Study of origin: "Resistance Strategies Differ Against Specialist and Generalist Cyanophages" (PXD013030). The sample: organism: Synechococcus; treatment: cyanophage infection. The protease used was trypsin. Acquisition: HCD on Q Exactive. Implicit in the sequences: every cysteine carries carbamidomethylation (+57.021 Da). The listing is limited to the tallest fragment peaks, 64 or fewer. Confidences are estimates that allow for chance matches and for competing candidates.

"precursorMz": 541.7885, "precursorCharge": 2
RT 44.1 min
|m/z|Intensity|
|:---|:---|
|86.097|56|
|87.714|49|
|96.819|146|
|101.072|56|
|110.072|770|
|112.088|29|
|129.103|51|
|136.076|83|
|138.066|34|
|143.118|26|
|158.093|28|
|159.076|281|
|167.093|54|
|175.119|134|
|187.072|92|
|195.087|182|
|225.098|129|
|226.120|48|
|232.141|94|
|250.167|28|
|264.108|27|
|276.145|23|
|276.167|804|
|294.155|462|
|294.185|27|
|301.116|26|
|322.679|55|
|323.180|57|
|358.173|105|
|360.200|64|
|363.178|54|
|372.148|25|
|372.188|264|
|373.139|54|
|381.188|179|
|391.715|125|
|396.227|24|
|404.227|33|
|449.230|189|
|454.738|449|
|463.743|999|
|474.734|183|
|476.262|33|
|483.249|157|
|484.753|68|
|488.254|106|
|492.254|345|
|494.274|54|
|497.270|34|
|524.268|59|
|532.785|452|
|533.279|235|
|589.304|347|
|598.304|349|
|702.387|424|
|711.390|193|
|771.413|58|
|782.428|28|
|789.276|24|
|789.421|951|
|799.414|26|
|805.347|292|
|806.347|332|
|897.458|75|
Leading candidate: VGHSLTQQGR
Reliability: very strong, 99%
Modified residues: none
Chemical formula: C44H75N17O15
Monoisotopic mass: 1081.5629 Da
Matched intensity: 59%
Bonds covered: 9 of 9
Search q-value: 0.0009
Neutral mass: 1081.562 Da
Order not fixed by the main ion series: none
Explained peaks: 463.743 (y8++), 789.421 (y7), 110.072 (imm H), 294.155 (b3), 532.785 (precursor-H2O++), 702.387 (y6), 589.304 (y5), 492.254 (y9++), 533.279 (precursor-NH3++), 195.087 (int(GH)), 381.188 (b4), 483.249 (y9-H2O++), 175.119 (y1), 225.098 (int(HS)), 488.254 (y4), 358.173 (int(TQQ)), 232.141 (y2), 360.200 (y3), 771.413 (y7-H2O), 101.072 (imm Q), 86.097 (imm L/I), 494.274 (b5), 167.093 (int(GH-CO)), 363.178 (b4-H2O), 129.103 (a2), 476.262 (b5-H2O), 112.088 (imm R-NH3), 158.093 (y1-NH3), 276.145 (b3-H2O)